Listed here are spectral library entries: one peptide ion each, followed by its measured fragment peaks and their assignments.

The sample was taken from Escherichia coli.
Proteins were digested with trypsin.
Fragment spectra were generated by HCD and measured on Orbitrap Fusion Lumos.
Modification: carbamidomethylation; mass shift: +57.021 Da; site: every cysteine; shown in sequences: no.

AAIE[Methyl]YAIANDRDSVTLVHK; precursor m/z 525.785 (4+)
157.134 [0.12]; 171.113 [0.09]; 178.287 [0.31]; 207.113 [0.09] (internal YA-CO); 229.155 [0.25] (internal IE[Methyl]-CO);
235.108 [0.09] (internal YA); 256.166 [0.22] (b3); 257.150 [0.26] (internal IE[Methyl]); 279.134 [0.08]; 284.172 [0.15] (y2);
284.198 [0.08]; 383.241 [0.10] (y3); 399.225 [0.12] (b4); 490.266 [0.71] (y17(4+)); 490.517 [0.48] (y17(4+)+i);
513.616 [0.12] (y14(3+)); 567.971 [0.42] (y15(3+)); 597.373 [0.10] (y5); 604.981 [0.13]; 605.316 [0.18];
609.653 [0.60]; 615.657 [0.39] (y16(3+)); 633.327 [0.14] (b6); 642.341 [0.30] (y11(2+)); 643.364 [0.13];
653.352 [0.56] (y17(3+)); 668.854 [0.07] (y12-H2O(2+)); 677.031 [0.11] (y18(3+)); 677.859 [1.00] (y12(2+)); 734.402 [0.62] (y13(2+));
749.395 [0.08]; 769.427 [0.07]; 769.921 [0.52] (y14(2+)); 784.911 [0.19]; 785.413 [0.22];
834.947 [0.14]; 851.452 [0.59] (y15(2+)); 890.988 [0.12]; 891.489 [0.14]; 922.982 [0.16] (y16(2+))
Confidence in the match: high, 90%